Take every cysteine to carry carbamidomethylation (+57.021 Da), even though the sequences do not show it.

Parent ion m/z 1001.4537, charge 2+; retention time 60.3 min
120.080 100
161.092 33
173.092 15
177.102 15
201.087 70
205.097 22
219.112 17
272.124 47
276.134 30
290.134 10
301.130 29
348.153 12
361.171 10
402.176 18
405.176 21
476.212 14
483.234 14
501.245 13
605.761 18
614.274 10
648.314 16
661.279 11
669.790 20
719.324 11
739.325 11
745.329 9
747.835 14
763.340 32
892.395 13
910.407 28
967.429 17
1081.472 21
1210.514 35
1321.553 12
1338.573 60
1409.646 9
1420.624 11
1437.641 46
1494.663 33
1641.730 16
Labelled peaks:
* 161.092 = y2
* 290.134 = y3
* 361.171 = y4
* 301.130 = b2
* 402.176 = b3
* 501.245 = b4
* 648.314 = b5
* 763.340 = b6
* 910.407 = b7
* 967.429 = b8
* 1081.472 = b9
* 1210.514 = b10
* 605.761 = b10^2
* 1338.573 = b11
* 669.790 = b11^2
* 1437.641 = b12
* 719.324 = b12^2
* 1494.663 = b13
* 747.835 = b13^2
* 1641.730 = b14
* 272.124 = y3-18
* 483.234 = b4-18
* 745.329 = b6-18
* 892.395 = b7-18
* 1321.553 = b11-17
* 661.279 = b11-17^2
* 1420.624 = b12-17
* 739.325 = b13-17^2
* 1409.646 = a12
* 173.092 = int AE-28
* 177.102 = int FG-28
* 201.087 = int AE
* 205.097 = int FG
* 219.112 = int FA
* 276.134 = int GFA
* 348.153 = int FAE
* 405.176 = int GFAE
* 120.080 = Imm-F
First choice: YHTVFDFGNEQVGFAEAA
Probability correct: 99%
PTMs: none | Formula: C92H124N22O29 | Explained intensity: 97% | Observed mass: 2000.893 Da | Order not shown by the fragments: Y1-H2

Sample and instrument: Alkaline extraction (pH 12.5), acid precipitation (pH 4.5), resolubilization at pH 7.2, 3 kDa ultrafiltration; DTT/IAA, S-trap trypsin digestion; nanoLC C18 100-min gradient, Orbitrap Exploris 480 DDA. Recorded for this sample: organism: Brassica napus; material: rapeseed protein isolate; extract: alkaline extraction, acid precipitation, soluble at pH 7.2, ultrafiltration 3 kDa. Peptides were produced with trypsin as the protease. Mass spectrometer: Orbitrap Exploris 480. Fragmentation method: HCD.